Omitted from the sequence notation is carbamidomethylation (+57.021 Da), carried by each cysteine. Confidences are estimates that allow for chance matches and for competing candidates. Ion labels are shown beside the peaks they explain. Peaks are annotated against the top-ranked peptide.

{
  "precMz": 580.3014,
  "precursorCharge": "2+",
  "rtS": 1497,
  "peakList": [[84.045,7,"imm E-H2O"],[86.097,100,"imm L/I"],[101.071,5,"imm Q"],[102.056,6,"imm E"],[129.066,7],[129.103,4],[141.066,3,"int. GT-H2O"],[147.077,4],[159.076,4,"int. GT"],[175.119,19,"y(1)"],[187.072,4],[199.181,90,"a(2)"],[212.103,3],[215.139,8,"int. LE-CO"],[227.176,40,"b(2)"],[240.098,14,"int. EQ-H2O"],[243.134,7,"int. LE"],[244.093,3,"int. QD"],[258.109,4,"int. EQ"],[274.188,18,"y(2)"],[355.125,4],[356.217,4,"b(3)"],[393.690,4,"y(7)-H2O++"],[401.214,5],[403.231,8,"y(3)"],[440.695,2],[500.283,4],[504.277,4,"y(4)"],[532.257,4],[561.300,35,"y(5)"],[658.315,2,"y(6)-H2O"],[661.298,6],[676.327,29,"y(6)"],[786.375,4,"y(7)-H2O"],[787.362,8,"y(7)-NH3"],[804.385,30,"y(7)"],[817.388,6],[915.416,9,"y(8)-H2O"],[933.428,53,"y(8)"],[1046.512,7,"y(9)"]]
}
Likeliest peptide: LLEQDGTEVR, 0.99
Elemental formula: C48H82N14O19 | Calculated mass: 1158.5881 Da | Precursor error: +0.2 ppm | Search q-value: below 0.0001 | Source protein: Aspartate--tRNA(Asp/Asn) ligase (aspS, A1B431) | Organism: Paracoccus denitrificans | Stretches of unproven order: none

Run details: The sample material stems from Paracoccus denitrificans PD1222. Recorded for this sample: strain: PD1222; material: cells; time: mid-exponential phase; extract: SDS lysate, tryptic peptides (SP3). Proteolysis was carried out with trypsin. Instrument | Q Exactive.